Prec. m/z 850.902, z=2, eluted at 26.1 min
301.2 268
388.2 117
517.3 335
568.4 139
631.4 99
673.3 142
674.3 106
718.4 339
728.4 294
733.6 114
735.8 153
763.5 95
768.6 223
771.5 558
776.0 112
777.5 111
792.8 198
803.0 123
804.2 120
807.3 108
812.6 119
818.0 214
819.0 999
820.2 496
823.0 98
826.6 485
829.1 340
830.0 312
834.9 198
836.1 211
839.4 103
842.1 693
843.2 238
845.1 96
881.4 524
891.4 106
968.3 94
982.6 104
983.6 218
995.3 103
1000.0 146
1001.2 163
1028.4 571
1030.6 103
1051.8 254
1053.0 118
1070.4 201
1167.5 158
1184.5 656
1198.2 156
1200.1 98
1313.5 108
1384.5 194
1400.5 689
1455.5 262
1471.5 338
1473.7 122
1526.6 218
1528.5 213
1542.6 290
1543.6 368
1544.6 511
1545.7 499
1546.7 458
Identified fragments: parent-H2O 2+ (842.1), y11 (1400.5), y9 (1184.5), b7 (1028.4), b6 (881.4), y6 (820.2), b5 (718.4), b3 (517.3), b1 (301.2), b10 (1455.5), b11 (1526.6), y8 (1070.4), b9 (1384.5), y9-NH3 (1167.5), y5 (673.3), b2 (388.2), y10 (1313.5)
Call: [TMT6plex]-ASENSYFC[Nethylmaleimide]QAAR (prob. 0.99)
Modifications: a TMT 6/10/11-plex tag on the N-terminus and N-ethylmaleimide on C8
Formula: C70[13C]4H110N19[15N]O24S
Explained intensity: 36%
Bonds covered: 10 of 11
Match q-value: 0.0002
Protein match: HECT domain E3 ubiquitin protein ligase 4 (Hectd4, E9Q2E4)
Protein positions: 4023-4034
Protein's organism: Mus musculus
Observed mass: 1699.789 Da
Order taken from the database: C8-Q9

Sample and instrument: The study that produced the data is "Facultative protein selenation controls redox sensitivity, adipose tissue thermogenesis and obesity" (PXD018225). organism=Mus musculus. Proteolysis: trypsin. These are CID spectra acquired on LTQ Orbitrap Velos. Fragments were measured at unit resolution, so match them within 0.5 m/z.